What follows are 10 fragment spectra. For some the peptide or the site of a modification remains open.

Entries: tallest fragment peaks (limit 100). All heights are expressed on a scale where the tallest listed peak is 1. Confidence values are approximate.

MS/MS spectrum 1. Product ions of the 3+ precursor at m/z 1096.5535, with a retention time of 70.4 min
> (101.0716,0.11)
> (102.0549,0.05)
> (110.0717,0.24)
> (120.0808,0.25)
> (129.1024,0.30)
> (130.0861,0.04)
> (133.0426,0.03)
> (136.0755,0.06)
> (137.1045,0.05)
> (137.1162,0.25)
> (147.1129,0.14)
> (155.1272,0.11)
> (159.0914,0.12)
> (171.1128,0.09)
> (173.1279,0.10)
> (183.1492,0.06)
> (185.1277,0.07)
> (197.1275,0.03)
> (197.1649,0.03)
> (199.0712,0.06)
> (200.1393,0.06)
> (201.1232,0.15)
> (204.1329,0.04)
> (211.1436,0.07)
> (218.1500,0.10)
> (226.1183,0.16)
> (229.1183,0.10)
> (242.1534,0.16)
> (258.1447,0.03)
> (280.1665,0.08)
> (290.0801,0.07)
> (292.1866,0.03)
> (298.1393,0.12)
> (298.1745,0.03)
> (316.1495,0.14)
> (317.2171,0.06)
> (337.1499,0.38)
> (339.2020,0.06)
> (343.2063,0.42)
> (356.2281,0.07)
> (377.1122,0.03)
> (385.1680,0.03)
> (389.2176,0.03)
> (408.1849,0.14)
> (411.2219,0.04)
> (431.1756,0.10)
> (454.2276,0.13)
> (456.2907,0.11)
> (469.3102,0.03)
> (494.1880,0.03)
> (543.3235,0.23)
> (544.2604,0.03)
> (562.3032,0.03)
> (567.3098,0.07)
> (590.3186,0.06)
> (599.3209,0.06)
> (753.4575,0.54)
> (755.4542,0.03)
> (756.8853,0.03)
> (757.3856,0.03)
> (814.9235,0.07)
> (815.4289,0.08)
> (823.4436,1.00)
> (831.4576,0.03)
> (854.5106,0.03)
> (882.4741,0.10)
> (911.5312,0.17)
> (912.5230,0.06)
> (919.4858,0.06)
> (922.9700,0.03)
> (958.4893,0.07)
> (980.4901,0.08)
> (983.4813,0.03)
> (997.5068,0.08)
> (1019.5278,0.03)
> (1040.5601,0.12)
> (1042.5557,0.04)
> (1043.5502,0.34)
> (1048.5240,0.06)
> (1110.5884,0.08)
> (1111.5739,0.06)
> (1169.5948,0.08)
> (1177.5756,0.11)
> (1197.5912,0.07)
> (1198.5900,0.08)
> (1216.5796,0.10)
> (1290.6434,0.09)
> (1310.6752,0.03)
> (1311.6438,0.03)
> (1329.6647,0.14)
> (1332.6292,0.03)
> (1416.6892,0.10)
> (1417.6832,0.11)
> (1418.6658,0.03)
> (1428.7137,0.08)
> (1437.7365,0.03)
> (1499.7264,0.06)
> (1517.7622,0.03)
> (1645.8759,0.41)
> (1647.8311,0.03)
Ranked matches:
1. EPQAK[Label:13C(6)15N(2)]PQLDLSIDSLDLSC[Carbamidomethyl]EEGTPLSITSK[Label:13C(6)15N(2)]: fairly confident, 90%
Modifications: a heavy SILAC label on K5, carbamidomethylation on C19 and a heavy SILAC label on K30; Precursor error: -2.3 ppm; Protein: Nuclear mitotic apparatus protein 1 (NUMA1, Q14980); Species: Homo sapiens; Observed mass: 3286.639 Da
Peak labels: immonium Q = 101.0716; a1 = 102.0549; immonium C(cam) = 133.0426; y1-H2O = 137.1162; y1 = 155.1272; internal-PLS-H2O = 280.1665; internal-DLS-H2O = 298.1393; internal-PLS = 298.1745; internal-DLS = 316.1495; b3-H2O = 337.1499; internal-PQL = 339.2020; y3 = 343.2063; internal-SC[Carbamidomethyl]E = 377.1122; b4-H2O = 408.1849; internal-DSLD = 431.1756; internal-PQLD = 454.2276; y4 = 456.2907; y5 = 543.3235; b5 = 562.3032; b11-H2O²⁺ = 599.3209; y7 = 753.4575; b14-H2O²⁺ = 756.8853; b14-NH3²⁺ = 757.3856; y8 = 854.5106; y9 = 911.5312; y17²⁺ = 922.9700; b9-H2O = 997.5068; y10 = 1040.5601; b10-H2O = 1110.5884; b10-NH3 = 1111.5739; y11 = 1169.5948; y12-H2O = 1311.6438; y12 = 1329.6647; y13 = 1416.6892; y13 13C = 1417.6832

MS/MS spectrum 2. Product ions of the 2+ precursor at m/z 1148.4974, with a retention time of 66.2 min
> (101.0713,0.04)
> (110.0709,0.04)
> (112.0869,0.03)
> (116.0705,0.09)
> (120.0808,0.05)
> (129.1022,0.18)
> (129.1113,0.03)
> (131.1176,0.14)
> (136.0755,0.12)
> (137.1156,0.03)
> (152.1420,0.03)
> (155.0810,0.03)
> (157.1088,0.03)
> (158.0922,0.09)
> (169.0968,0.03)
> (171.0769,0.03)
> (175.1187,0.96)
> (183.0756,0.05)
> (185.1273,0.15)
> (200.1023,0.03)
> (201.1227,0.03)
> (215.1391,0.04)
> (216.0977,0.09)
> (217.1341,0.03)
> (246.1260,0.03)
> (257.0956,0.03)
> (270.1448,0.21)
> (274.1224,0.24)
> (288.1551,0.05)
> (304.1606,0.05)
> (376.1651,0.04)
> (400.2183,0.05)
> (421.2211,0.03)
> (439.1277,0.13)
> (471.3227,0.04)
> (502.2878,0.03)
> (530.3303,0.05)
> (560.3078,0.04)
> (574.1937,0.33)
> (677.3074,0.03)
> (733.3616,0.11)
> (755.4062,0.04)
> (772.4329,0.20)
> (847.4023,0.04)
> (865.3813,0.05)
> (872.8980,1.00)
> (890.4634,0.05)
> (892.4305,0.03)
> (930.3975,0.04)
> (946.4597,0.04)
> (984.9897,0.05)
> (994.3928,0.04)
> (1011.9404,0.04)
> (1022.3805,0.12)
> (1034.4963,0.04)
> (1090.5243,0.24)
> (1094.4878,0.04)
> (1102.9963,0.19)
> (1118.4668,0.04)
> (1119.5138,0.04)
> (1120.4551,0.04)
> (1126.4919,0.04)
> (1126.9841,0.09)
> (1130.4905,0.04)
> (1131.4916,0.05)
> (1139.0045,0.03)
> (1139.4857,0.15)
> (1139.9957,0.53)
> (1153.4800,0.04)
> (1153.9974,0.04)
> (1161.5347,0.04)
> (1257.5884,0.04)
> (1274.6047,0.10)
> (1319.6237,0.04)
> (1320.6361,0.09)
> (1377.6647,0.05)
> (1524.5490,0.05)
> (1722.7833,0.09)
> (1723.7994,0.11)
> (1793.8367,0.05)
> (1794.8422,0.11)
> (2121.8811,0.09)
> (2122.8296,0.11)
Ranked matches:
1. LC[Carbamidomethyl]YDAFTENMAGENQLLER, carrying a sodium ion in place of a proton (+21.982 Da) at an undetermined site: tentative, 40%
2. anything else: tentative, 60%
Observed mass: 2294.980 Da
Peak labels: immonium Q = 101.0713; immonium R-NH3 = 112.0869; immonium F = 120.0808; immonium Y = 136.0755; y1-H2O = 157.1088; y1-NH3 = 158.0922; y1 = 175.1187; a2 = 246.1260; b2 = 274.1224; y2 = 304.1606; y3-NH3 = 400.2183; y4 = 530.3303; b4 = 574.1937; y6-NH3 = 755.4062; y6 = 772.4329; y16²⁺ = 930.3975; a8 = 994.3928; y17²⁺ = 1011.9404; b8 = 1022.3805; parent-H2O²⁺ = 1139.4857; parent-NH3²⁺ = 1139.9957; y11-NH3 = 1257.5884; y11 = 1274.6047; b13 = 1524.5490; y15 = 1722.7833; y15 13C = 1723.7994; b18 = 2121.8811

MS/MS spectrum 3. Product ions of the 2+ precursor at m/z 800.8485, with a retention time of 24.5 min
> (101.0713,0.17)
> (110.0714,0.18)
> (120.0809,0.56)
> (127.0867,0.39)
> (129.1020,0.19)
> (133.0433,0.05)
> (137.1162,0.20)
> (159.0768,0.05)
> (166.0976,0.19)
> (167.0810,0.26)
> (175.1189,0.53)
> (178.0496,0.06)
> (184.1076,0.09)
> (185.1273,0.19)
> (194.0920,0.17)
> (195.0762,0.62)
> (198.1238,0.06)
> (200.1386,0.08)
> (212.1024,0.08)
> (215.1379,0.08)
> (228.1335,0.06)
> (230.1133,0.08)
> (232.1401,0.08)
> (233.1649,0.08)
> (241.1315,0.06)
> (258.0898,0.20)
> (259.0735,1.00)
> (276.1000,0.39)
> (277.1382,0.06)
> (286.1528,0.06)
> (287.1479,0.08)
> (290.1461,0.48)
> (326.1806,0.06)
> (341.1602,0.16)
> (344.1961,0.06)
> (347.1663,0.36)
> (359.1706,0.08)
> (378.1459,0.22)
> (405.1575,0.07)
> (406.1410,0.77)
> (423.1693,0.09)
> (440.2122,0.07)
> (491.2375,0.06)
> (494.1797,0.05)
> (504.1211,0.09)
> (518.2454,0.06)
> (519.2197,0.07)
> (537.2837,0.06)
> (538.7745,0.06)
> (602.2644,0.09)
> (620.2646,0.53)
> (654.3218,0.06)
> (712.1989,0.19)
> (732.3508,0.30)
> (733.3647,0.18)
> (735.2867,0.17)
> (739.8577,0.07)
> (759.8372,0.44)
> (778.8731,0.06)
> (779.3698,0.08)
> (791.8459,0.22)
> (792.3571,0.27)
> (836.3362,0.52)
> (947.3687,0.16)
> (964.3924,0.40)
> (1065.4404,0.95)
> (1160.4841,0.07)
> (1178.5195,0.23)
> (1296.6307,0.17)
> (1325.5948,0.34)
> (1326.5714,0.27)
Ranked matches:
1. QM[Oxidation]FLTQTDTGDD[Carbamidomethyl]R: tentative, 40%
2. QM[Oxidation]FLTQTDTGD[Carbamidomethyl]DR: doubtful, 35%
3. anything else: doubtful, 25%
Too few site-determining ions to place the modification firmly.
Observed mass: 1599.682 Da
Peak labels for the leading candidate: a1 = 101.0713; immonium F = 120.0809; internal-TG = 159.0768; y1 = 175.1189; b2-CH4SO = 212.1024; internal-LT = 215.1379; internal-TQ = 230.1133; b2-H2O = 258.0898; b2-NH3 = 259.0735; b2 = 276.1000; y2 = 347.1663; b3-CH4SO = 359.1706; b3-H2O = 405.1575; b3-NH3 = 406.1410; b3 = 423.1693; b4-H2O = 518.2454; y4 = 519.2197; y5 = 620.2646; y6 = 735.2867; parent-H2O²⁺ = 791.8459; y7 = 836.3362; y8-NH3 = 947.3687; y8 = 964.3924; y9 = 1065.4404; y10 = 1178.5195; y11 = 1325.5948

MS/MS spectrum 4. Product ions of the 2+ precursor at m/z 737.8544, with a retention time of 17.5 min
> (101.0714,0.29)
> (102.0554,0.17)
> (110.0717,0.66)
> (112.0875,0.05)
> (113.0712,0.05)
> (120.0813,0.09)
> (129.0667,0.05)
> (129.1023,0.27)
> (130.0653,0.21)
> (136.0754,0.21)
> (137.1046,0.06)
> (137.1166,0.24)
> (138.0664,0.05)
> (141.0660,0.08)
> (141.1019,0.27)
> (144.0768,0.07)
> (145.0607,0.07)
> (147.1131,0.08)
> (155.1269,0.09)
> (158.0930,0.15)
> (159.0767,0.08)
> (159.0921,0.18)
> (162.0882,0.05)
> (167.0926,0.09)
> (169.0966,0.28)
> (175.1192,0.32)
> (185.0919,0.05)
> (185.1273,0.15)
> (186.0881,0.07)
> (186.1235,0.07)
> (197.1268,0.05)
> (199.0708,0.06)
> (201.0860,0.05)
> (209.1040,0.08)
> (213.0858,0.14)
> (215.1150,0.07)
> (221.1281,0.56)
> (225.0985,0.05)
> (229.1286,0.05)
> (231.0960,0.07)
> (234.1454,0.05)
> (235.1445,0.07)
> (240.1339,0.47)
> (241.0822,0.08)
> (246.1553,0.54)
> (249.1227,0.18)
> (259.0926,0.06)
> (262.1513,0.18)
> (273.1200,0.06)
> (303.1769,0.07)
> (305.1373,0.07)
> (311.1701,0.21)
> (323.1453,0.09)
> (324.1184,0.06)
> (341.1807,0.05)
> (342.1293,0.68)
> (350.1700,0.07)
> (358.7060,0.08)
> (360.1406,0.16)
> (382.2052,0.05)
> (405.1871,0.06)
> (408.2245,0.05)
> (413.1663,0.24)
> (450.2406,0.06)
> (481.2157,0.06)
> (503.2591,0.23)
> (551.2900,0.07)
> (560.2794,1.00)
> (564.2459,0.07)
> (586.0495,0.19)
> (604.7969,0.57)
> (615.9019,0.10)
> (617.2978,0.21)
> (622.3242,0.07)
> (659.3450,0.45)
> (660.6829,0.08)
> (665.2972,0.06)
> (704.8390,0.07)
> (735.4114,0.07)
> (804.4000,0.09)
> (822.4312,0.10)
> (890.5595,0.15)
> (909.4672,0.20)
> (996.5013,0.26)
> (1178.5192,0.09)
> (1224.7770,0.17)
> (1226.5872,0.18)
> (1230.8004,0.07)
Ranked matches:
1. TFTESSSLATHQR[Label:13C(6)15N(4)]: fairly confident, 90%
Modifications: a heavy SILAC label on R13; Precursor error: -9.8 ppm; Observed mass: 1473.694 Da
Peak labels: immonium Q = 101.0714; immonium E = 102.0554; immonium H = 110.0717; immonium F = 120.0813; y1 = 185.1273; a2 = 221.1281; b2 = 249.1227; b3 = 350.1700; y3 = 450.2406; y4 = 551.2900; y11-H2O²⁺ = 604.7969; y5 = 622.3242; y6 = 735.4114; y7 = 822.4312; y8 = 909.4672; y9 = 996.5013; y11 = 1226.5872

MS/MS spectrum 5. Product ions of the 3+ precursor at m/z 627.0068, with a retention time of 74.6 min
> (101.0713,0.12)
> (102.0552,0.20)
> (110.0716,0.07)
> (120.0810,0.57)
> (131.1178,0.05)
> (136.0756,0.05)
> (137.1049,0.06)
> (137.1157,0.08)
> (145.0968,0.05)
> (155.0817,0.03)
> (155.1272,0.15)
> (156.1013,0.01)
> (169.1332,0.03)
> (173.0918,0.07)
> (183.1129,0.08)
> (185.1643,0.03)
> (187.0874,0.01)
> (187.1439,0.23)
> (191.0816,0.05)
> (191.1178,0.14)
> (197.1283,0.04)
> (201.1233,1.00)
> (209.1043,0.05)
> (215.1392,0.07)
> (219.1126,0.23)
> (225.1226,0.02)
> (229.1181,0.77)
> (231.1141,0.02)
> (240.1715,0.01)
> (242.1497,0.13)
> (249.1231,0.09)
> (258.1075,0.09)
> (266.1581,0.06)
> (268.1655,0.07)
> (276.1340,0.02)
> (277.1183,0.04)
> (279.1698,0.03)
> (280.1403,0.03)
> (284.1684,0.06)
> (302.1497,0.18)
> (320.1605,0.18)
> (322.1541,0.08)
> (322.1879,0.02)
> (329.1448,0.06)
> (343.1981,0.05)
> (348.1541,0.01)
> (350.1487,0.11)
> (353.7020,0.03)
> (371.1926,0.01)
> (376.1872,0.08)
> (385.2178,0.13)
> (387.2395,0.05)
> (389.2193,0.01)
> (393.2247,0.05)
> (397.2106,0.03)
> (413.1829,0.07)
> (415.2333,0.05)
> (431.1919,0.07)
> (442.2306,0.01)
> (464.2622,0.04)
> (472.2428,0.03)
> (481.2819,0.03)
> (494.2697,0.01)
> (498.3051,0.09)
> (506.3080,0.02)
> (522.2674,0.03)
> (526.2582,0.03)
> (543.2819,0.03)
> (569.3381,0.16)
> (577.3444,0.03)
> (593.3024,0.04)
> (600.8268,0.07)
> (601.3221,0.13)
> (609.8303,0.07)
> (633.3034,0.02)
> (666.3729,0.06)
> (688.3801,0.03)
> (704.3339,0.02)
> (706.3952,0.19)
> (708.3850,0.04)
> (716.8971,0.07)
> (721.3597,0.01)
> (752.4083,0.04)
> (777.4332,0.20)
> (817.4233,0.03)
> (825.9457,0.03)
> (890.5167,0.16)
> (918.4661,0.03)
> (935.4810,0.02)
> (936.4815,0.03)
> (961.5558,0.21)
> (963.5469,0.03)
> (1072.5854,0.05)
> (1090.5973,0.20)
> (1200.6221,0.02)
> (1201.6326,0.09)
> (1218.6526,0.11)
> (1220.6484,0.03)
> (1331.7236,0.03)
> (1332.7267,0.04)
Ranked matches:
1. VEFATLQEALAHALTEK[Label:13C(6)15N(2)]: confident, 99%
Modifications: a heavy SILAC label on K17; Precursor error: +0.4 ppm; Protein: Nuclear mitotic apparatus protein 1 (NUMA1, Q14980); Species: Homo sapiens; Observed mass: 1877.999 Da
Peak labels: immonium Q = 101.0713; immonium E = 102.0552; immonium H = 110.0716; immonium F = 120.0810; y1-H2O = 137.1157; internal-AT-CO = 145.0968; internal-AT-H2O = 155.0817; y1 = 155.1272; internal-AT = 173.0918; internal-TL-CO = 187.1439; internal-FA-CO = 191.1178; internal-TL-H2O = 197.1283; a2 = 201.1233; internal-AH = 209.1043; internal-TL = 215.1392; internal-FA = 219.1126; b2 = 229.1181; internal-LQ = 242.1497; internal-EF-CO = 249.1231; internal-QE = 258.1075; y2-H2O = 266.1581; internal-EF = 277.1183; internal-AHA = 280.1403; y2 = 284.1684; internal-FAT-H2O = 302.1497; internal-FAT = 320.1605; internal-LAH = 322.1879; internal-QEA = 329.1448; internal-TLQ = 343.1981; internal-EFA = 348.1541; y6²⁺ = 353.7020; internal-LQE = 371.1926; b3 = 376.1872; y3 = 385.2178; y7²⁺ = 389.2193; internal-ALAH = 393.2247; internal-LQEA = 442.2306; internal-TLQE = 472.2428; y9²⁺ = 481.2819; y4 = 498.3051; y5 = 569.3381; y11-H2O²⁺ = 600.8268; y11-NH3²⁺ = 601.3221; y11²⁺ = 609.8303; y12²⁺ = 666.3729; y6-H2O = 688.3801; y6 = 706.3952; y13-NH3²⁺ = 708.3850; y13²⁺ = 716.8971; y14²⁺ = 752.4083; y7 = 777.4332; y15²⁺ = 825.9457; y8 = 890.5167; b8 = 918.4661; y9 = 961.5558; y10-H2O = 1072.5854; y10 = 1090.5973; y11-NH3 = 1201.6326; y11 = 1218.6526; y12 = 1331.7236; y12 13C = 1332.7267

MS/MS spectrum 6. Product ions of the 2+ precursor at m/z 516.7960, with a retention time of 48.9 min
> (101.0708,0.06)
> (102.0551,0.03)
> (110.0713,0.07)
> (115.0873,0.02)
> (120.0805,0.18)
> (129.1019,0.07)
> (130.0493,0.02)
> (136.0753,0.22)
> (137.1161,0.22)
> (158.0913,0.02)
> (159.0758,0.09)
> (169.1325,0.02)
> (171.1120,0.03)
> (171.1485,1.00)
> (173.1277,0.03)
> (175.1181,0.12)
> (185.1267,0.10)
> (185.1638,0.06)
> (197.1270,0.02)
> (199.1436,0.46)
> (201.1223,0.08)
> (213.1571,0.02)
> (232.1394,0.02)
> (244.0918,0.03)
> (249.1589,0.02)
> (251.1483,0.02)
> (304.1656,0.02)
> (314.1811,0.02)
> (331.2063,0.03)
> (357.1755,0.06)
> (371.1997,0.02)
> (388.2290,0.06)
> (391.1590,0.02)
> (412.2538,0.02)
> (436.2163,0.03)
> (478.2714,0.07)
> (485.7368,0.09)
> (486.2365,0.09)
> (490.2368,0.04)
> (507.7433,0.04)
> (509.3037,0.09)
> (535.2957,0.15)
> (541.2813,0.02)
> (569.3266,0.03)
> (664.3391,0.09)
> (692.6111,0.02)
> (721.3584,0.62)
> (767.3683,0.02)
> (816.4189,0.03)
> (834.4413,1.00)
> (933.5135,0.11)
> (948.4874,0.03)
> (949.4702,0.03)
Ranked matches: unassigned
Observed mass: 1031.577 Da

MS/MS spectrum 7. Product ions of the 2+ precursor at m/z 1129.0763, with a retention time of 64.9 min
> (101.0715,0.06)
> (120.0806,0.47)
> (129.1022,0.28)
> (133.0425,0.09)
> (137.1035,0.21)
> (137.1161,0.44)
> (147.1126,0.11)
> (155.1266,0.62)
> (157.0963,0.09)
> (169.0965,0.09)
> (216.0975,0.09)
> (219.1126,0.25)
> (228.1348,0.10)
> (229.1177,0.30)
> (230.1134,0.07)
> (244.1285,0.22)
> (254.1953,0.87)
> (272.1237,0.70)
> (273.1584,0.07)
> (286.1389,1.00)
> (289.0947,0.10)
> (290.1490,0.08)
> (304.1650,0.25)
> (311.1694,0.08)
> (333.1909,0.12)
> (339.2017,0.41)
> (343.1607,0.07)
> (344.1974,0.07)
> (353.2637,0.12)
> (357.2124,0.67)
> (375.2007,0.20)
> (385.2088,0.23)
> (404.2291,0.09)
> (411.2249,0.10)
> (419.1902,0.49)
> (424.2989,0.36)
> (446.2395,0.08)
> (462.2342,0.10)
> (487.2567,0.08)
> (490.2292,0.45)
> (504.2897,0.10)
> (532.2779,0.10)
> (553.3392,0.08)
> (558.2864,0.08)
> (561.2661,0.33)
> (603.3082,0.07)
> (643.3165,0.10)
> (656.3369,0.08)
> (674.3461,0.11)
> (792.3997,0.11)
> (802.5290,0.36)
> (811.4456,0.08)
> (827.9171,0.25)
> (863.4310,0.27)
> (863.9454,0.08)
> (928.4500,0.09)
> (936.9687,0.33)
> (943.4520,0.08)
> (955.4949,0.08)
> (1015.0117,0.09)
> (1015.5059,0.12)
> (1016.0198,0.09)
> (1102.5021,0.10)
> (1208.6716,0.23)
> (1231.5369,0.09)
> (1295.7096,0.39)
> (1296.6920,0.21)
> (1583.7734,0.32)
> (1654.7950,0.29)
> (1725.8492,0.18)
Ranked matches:
1. IDGVFAAC[Carbamidomethyl]QSGSFDK[Label:13C(6)15N(2)]LEAVVK[Label:13C(6)15N(2)]: confident, 99%
Modifications: carbamidomethylation on C8, a heavy SILAC label on K15 and a heavy SILAC label on K21; Precursor error: -2.2 ppm; Protein: Replication factor C subunit 4 (RFC4, P35249); Species: Homo sapiens; Observed mass: 2256.138 Da
Peak labels: immonium Q = 101.0715; immonium F = 120.0806; internal-GV-CO = 129.1022; immonium C(cam) = 133.0425; y1-H2O = 137.1161; y1 = 155.1266; internal-GV = 157.0963; internal-QS = 216.0975; internal-FA = 219.1126; b2 = 229.1177; y2 = 254.1953; internal-DGV = 272.1237; b3 = 286.1389; internal-C[Carbamidomethyl]Q = 289.0947; internal-FAA = 290.1490; internal-GVF = 304.1650; y3 = 353.2637; a4 = 357.2124; internal-GVFA = 375.2007; b4 = 385.2088; internal-DGVF = 419.1902; y4 = 424.2989; b5 = 532.2779; y5 = 553.3392; b6 = 603.3082; b7-H2O = 656.3369; b7 = 674.3461; y14²⁺ = 792.3997; y7 = 802.5290; y15²⁺ = 827.9171; y16²⁺ = 863.4310; y17-NH3²⁺ = 928.4500; y17²⁺ = 936.9687; y19²⁺ = 1015.0117; y19²⁺ 13C = 1015.5059; y11 = 1208.6716; y12 = 1295.7096; y14 = 1583.7734; y16 = 1725.8492

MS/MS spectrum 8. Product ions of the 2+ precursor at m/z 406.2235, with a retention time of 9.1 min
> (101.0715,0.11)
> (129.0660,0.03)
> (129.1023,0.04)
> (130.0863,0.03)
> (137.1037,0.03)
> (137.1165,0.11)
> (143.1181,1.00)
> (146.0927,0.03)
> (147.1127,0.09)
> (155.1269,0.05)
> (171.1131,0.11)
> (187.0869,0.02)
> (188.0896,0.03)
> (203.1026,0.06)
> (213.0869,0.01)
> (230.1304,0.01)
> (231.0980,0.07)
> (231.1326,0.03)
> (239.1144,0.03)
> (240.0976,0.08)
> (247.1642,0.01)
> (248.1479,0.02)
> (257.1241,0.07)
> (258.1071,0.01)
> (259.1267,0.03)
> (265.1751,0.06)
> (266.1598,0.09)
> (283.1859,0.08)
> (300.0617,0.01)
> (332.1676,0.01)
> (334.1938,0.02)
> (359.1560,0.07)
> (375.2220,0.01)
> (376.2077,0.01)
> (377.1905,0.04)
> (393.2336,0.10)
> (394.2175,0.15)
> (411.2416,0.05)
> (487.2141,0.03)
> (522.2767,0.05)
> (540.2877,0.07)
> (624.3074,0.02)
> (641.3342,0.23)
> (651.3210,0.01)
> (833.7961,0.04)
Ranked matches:
1. GITEQQK[Label:13C(6)15N(2)]: confident, 99%
Modifications: a heavy SILAC label on K7; Precursor error: -0.3 ppm; Protein: X-ray repair cross-complementing protein 5 (XRCC5, P13010); Species: Homo sapiens; Observed mass: 810.432 Da
Peak labels: immonium Q = 101.0715; y1-H2O = 137.1165; a2 = 143.1181; y1 = 155.1269; b2 = 171.1131; internal-TE-CO = 203.1026; internal-TE-H2O = 213.0869; internal-TE = 231.0980; internal-EQ-H2O = 240.0976; internal-QQ = 257.1241; internal-EQ = 258.1071; y2-H2O = 265.1751; y2-NH3 = 266.1598; y2 = 283.1859; internal-TEQ = 359.1560; y3-H2O = 393.2336; y3-NH3 = 394.2175; y3 = 411.2416; internal-TEQQ = 487.2141; y4-H2O = 522.2767; y4 = 540.2877; y5-NH3 = 624.3074; y5 = 641.3342

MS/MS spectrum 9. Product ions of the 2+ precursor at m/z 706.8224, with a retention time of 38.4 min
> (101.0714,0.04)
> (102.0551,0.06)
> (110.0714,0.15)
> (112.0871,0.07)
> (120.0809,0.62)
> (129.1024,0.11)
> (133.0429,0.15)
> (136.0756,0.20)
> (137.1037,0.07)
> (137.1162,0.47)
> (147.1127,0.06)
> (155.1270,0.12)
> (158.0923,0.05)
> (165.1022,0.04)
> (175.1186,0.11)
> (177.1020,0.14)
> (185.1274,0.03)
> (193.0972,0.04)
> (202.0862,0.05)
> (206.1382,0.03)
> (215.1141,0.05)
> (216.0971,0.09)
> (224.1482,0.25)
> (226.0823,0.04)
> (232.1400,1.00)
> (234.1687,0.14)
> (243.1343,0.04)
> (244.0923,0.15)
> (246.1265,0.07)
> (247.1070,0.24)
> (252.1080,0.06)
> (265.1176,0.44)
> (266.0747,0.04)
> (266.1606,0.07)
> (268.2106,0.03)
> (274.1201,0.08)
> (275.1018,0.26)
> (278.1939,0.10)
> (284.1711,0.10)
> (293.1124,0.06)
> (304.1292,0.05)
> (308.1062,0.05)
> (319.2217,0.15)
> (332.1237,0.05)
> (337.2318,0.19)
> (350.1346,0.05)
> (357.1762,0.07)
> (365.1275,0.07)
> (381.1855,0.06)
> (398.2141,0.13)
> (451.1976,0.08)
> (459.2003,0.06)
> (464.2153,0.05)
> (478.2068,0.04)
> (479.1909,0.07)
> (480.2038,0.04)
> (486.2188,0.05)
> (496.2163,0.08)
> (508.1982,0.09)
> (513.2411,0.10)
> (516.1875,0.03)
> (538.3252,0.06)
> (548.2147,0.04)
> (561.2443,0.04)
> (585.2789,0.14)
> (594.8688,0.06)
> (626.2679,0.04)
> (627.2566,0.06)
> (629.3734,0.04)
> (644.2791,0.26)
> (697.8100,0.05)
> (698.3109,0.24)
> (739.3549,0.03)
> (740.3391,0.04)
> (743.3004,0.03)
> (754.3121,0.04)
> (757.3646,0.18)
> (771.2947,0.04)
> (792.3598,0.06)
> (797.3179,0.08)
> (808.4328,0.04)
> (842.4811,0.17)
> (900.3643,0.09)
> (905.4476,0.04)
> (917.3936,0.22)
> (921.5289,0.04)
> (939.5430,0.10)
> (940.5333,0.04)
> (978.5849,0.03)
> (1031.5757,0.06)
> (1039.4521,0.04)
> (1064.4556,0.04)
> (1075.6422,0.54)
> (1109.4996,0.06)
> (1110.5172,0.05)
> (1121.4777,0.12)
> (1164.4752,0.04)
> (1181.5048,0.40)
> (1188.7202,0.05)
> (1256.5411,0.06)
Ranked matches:
1. NELEIPGQYDGR + a sodium ion in place of a proton (+21.982 Da) (site open): fairly confident, 90%
Protein: DNA-dependent protein kinase catalytic subunit (PRKDC, P78527); Species: Homo sapiens; Observed mass: 1411.630 Da
Peak labels: immonium Q = 101.0714; immonium E = 102.0551; immonium R-NH3 = 112.0871; immonium Y = 136.0756; y1-NH3 = 158.0923; y1 = 175.1186; y2-NH3 = 215.1141; a2 = 216.0971; b2-H2O = 226.0823; y2 = 232.1400; b2 = 244.0923; b3 = 357.1762; a4 = 480.2038; b4 = 508.1982; y10²⁺ = 585.2789; parent-NH3²⁺ = 698.3109; y7 = 792.3598; y8 = 905.4476; y9-NH3 = 1039.4521; b10-NH3 = 1164.4752; b10 = 1181.5048

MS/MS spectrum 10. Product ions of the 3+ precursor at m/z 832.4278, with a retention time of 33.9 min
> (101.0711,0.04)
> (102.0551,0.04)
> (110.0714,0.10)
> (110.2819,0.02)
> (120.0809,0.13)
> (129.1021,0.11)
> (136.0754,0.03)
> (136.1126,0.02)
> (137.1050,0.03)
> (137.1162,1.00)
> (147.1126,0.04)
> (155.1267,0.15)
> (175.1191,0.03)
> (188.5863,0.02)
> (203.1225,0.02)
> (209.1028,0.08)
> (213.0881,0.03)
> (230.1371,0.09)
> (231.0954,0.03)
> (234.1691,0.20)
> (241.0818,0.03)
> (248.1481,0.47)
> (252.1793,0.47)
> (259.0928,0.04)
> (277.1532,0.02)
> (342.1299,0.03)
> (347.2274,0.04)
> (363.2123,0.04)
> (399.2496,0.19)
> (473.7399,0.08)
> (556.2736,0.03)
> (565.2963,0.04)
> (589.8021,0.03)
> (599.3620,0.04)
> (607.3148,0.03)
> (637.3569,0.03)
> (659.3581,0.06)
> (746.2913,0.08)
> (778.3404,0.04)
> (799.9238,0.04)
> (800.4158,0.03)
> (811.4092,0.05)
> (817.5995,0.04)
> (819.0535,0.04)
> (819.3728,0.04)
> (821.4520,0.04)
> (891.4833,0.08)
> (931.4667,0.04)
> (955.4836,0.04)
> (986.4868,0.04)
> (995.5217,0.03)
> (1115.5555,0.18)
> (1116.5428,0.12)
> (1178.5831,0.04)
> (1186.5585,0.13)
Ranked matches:
1. EK[Label:13C(6)15N(2)]PK[Label:13C(6)15N(2)]SDK[Label:13C(6)15N(2)]TEEIAEEEETVFPK[Label:13C(6)15N(2)]: fairly confident, 90%
Modifications: a heavy SILAC label on K2, a heavy SILAC label on K4, a heavy SILAC label on K7 and a heavy SILAC label on K21; Precursor error: -0.7 ppm; Protein: Nucleolar RNA helicase 2 (DDX21, Q9NR30); Species: Homo sapiens; Observed mass: 2494.262 Da
Peak labels: a1 = 102.0551; immonium F = 120.0809; y1-H2O = 137.1162; y1 = 155.1267; internal-TE-H2O = 213.0881; internal-TE = 231.0954; y2-H2O = 234.1691; internal-EE-H2O = 241.0818; b2-H2O = 248.1481; y2 = 252.1793; internal-EE = 259.0928; b3 = 363.2123; y3 = 399.2496; b10-H2O²⁺ = 589.8021; y5 = 599.3620; b14-NH3²⁺ = 811.4092; y16²⁺ = 955.4836; y8 = 986.4868; y9 = 1115.5555; y10 = 1186.5585

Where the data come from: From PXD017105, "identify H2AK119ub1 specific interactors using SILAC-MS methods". Species: Homo sapiens. Proteolysis was carried out with trypsin. The measurements used Q Exactive as the mass spectrometer and HCD for fragmentation.